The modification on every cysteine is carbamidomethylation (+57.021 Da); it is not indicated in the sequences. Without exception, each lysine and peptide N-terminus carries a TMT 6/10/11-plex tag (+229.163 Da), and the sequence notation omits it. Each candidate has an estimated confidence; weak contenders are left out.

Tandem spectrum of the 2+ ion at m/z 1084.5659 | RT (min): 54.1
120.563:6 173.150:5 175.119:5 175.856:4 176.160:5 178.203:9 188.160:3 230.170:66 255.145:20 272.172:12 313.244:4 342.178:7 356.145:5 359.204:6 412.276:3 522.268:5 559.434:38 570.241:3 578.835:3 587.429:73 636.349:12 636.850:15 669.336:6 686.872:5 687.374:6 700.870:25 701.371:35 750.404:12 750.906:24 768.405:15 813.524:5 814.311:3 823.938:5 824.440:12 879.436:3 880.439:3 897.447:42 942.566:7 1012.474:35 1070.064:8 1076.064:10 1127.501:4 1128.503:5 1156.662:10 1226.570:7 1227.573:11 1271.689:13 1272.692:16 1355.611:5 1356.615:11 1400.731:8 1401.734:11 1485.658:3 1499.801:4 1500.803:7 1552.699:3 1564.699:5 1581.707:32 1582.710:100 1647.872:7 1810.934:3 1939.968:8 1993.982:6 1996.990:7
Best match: KPEEVDDEVFYSPR
Chance of being right: 99%
Molecular formula: C92[13C]8H152N20[15N]2O31
Precursor error: -1.4 ppm
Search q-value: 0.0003
Source protein: Ornithine transcarbamylase, mitochondrial (Otc, P11725)
Organism: Mus musculus
Neutral mass: 2167.117 Da
Stretches of unproven order: P2-E3
Peak assignments: {"y1": 175.12, "cleaved tag": 230.17, "y2-17": 255.15, "y2": 272.17, "y3-17": 342.18, "PEE internal": 356.15, "y3": 359.20, "y4": 522.27, "a1": 559.43, "PEEVD internal": 570.24, "b1": 587.43, "b7(2+)": 636.35, "b7(2+) 13C": 636.85, "y5": 669.34, "b8(2+)": 700.87, "b8(2+) 13C": 701.37, "b9(2+)": 750.40, "y6": 768.41, "b3": 813.52, "b10(2+)": 823.94, "y7-18": 879.44, "y7-18 13C": 880.44, "y7": 897.45, "b4": 942.57, "y8": 1012.47, "precursor-17(2+)": 1076.06, "y9": 1127.50, "b6": 1156.66, "y10": 1226.57, "b7": 1271.69, "b7 13C": 1272.69, "y11": 1355.61, "b8": 1400.73, "b8 13C": 1401.73, "b9": 1499.80, "y13": 1581.71}

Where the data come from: The sample derives from Mus musculus. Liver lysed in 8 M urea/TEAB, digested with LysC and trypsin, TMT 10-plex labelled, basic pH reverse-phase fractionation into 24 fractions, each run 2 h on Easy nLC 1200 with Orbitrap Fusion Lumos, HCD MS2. The sample: run type: fraction series; material: liver; genotype: Hlcs floxed; time: 24 h fasted; tmt mix: eGFP-injected control and iCre-injected Hlcs liver knockout; fraction: 15. The digest was prepared with trypsin. The spectra come from Orbitrap Fusion Lumos, and fragmentation was by HCD.